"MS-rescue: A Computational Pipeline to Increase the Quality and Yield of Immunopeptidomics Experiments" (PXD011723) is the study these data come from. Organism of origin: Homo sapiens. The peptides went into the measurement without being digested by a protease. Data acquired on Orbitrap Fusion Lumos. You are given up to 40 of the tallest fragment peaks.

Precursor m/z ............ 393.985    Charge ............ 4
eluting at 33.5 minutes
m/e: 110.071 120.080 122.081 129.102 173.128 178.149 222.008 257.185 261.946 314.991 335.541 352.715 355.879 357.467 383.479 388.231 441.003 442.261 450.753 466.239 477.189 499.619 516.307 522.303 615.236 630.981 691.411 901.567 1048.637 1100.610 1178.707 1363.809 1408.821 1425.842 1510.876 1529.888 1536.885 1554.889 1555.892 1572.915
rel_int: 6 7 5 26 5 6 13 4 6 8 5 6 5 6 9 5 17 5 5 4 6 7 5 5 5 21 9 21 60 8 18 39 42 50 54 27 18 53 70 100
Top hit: RPRDTRRISLRF - uncertain
Explained peaks: 522.303 -> y4; 1048.637 -> y8; 516.307 -> y8-NH3 2+; 1572.915 -> parent; 120.080 -> immonium F